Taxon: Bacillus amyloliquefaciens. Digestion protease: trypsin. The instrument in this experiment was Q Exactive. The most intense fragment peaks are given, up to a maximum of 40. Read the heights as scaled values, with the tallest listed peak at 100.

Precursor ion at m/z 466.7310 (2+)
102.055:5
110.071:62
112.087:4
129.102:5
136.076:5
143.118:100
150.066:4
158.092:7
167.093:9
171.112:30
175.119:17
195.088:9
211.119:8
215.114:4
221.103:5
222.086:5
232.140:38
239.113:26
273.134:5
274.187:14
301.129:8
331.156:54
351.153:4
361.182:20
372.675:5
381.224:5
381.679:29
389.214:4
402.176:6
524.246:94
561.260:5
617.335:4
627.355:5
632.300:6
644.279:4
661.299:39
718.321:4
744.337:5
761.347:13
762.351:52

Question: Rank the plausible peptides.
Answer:
  GITHYEGR (near certain, 99%)

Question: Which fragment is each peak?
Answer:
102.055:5 [imm(E)]
110.071:62 [imm(H)]
112.087:4 [imm(R-NH3)]
129.102:5 [unknown]
136.076:5 [imm(Y)]
143.118:100 [a2]
150.066:4 [unknown]
158.092:7 [y1-NH3]
167.093:9 [unknown]
171.112:30 [b2]
175.119:17 [y1]
195.088:9 [unknown]
211.119:8 [TH-CO internal]
215.114:4 [y2-NH3]
221.103:5 [TH-H2O internal]
222.086:5 [unknown]
232.140:38 [y2]
239.113:26 [TH internal]
273.134:5 [HY-CO internal]
274.187:14 [unknown]
301.129:8 [HY internal]
331.156:54 [y5^2]
351.153:4 [unknown]
361.182:20 [y3]
372.675:5 [y6-H2O^2]
381.224:5 [unknown]
381.679:29 [y6^2]
389.214:4 [unknown]
402.176:6 [THY internal]
524.246:94 [y4]
561.260:5 [unknown]
617.335:4 [unknown]
627.355:5 [unknown]
632.300:6 [unknown]
644.279:4 [y5-NH3]
661.299:39 [y5]
718.321:4 [unknown]
744.337:5 [y6-H2O]
761.347:13 [unknown]
762.351:52 [y6]

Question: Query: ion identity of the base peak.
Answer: That peak, m/z 143.118, is a2: the first 2 residues (GI), charge 1+, minus CO.

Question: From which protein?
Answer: DUF2639 domain-containing protein (BKP66_18245, A0A1Y0X7T9), residues 17 to 24.

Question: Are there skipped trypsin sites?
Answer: No.

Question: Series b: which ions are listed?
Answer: b2.